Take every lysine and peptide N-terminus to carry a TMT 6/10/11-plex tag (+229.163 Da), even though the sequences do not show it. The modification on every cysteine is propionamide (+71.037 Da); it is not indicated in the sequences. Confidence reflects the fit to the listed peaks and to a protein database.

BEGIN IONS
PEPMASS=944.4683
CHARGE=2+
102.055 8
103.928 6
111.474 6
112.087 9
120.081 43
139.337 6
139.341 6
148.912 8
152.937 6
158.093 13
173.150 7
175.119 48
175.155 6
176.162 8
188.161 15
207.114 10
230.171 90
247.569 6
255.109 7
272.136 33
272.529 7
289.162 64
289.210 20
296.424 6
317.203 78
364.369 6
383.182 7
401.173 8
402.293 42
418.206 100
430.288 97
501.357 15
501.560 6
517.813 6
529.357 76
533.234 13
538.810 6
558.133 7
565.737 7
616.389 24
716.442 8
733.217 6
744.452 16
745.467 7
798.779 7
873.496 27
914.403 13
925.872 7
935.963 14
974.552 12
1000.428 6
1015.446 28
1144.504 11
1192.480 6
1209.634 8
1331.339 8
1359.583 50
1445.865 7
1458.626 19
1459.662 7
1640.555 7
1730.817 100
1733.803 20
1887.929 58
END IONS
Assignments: immonium E = 102.055, immonium R-NH3 = 112.087, immonium F = 120.081, y1-NH3 = 158.093, y1 = 175.119, intact tag = 230.171, y2-NH3 = 272.136, y2 = 289.162, a1 = 289.210, b1 = 317.203, a2 = 402.293, y3 = 418.206, b2 = 430.288, a3 = 501.357, b3 = 529.357, y4 = 533.234, b4 = 616.389, b5 = 744.452, b6 = 873.496, y7 = 914.403, parent-NH3 2+ = 935.963, b7 = 974.552, y8 = 1015.446, y9 = 1144.504, y11 = 1359.583, parent = 1887.929
Proposed sequence: SLVSQETSFFDENR
How sure: very strong, 99%
Formula: C79[13C]4H127N20[15N]O29 | Calculated monoisotopic mass: 1886.9213 Da | Precursor error: +0.4 ppm | Share of listed intensity explained: 72% | Bonds covered: 11 of 13 | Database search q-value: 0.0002 | Protein: ABC-type oligopeptide transporter ABCB9 (Abcb9, Q9JJ59) | Protein positions: 264-277 | Species: Mus musculus | Measured neutral mass: 1886.922 Da | Residues the ladder does not order: S8-F10

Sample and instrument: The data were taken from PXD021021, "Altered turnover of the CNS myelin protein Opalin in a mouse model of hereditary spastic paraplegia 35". Sample species: Mus musculus. Experimental condition: material: brain myelin; mixed conditions: wild type and FA2H knockout at 6, 13 and 17 months. Peptides were generated by digestion with trypsin. Data acquired on LTQ Orbitrap Velos. Fragment m/z values are singly charged equivalents where a charge could be assigned, and as recorded otherwise.